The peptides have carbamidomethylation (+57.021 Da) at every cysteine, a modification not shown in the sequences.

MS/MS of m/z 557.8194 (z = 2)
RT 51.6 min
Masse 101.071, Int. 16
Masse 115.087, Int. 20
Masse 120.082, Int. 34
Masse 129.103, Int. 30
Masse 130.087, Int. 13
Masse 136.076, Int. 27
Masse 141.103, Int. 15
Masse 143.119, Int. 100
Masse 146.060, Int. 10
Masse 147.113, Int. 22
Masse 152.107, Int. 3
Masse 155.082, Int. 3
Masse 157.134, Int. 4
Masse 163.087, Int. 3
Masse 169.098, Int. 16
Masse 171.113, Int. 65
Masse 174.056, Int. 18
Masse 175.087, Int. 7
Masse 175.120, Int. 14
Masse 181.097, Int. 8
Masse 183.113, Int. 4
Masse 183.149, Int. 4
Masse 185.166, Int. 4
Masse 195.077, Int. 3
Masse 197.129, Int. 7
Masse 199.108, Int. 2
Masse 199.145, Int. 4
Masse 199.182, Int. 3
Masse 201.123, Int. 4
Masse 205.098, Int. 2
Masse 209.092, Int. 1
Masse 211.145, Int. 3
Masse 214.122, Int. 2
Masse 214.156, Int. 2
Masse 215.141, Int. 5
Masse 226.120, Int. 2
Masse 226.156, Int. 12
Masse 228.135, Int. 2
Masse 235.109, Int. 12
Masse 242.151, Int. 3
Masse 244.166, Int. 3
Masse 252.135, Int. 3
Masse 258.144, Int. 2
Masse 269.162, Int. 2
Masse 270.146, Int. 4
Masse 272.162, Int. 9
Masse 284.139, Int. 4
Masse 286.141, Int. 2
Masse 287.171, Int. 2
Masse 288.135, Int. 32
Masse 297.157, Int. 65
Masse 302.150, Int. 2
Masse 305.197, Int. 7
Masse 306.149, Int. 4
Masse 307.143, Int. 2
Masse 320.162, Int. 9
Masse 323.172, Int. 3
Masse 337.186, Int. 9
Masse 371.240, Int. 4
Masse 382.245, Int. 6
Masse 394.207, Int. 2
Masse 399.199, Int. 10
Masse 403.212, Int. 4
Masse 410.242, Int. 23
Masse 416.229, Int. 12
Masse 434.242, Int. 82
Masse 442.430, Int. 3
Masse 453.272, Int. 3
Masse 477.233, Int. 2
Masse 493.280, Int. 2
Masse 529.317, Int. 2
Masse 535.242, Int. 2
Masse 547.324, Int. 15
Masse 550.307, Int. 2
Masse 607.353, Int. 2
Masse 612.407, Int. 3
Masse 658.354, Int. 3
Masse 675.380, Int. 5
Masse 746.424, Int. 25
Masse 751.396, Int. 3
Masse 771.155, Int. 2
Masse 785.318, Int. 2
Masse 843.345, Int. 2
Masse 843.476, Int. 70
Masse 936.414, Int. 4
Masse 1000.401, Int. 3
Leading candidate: GLTPAQLPW[Trp->Kynurenin]K
Estimated confidence: 90%
Could also be: none found
Modifications: oxidation to kynurenine on W9 | Calculated monoisotopic mass: 1113.6182 Da | Backbone bonds with an ion: 8 of 9 | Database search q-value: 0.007 | Source protein: Glyceraldehyde-3-phosphate dehydrogenase (HMPREF9195_01187, A0AA87NQA6) | Residues: 84-93 | Order not fixed by the main ion series: G1-L2
Fragment ions:
143.119,a2
434.242,y3
843.476,y7
297.157,internal PAQ
171.113,b2
288.135,internal PW[Trp->Kynurenin]
129.103,y1-H2O
746.424,y6
410.242,internal PAQL
147.113,y1
169.098,internal PA
101.071,Imm-Q
141.103,internal PA-CO
547.324,y4
130.087,y1-NH3
416.229,y3-H2O
337.186,y2
320.162,y2-NH3
272.162,b3
181.097,internal TP-H2O
197.129,internal LT-H2O
675.380,y5
215.141,internal LT
183.149,internal LP-CO
270.146,internal TPA
252.135,internal TPA-H2O
244.166,a3
242.151,internal QL
658.354,y5-NH3
211.145,internal LP
199.108,internal TP
529.317,y4-H2O
214.156,internal QL-CO

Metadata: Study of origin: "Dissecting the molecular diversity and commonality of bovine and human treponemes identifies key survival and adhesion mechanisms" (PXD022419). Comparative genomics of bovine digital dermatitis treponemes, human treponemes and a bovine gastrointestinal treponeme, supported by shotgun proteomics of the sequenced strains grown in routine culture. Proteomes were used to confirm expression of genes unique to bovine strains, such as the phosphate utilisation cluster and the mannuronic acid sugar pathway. Conditions of this sample: organism: Treponema sp. T19; material: cell pellet. Enzymatic digestion was performed using trypsin. MS used: Q Exactive.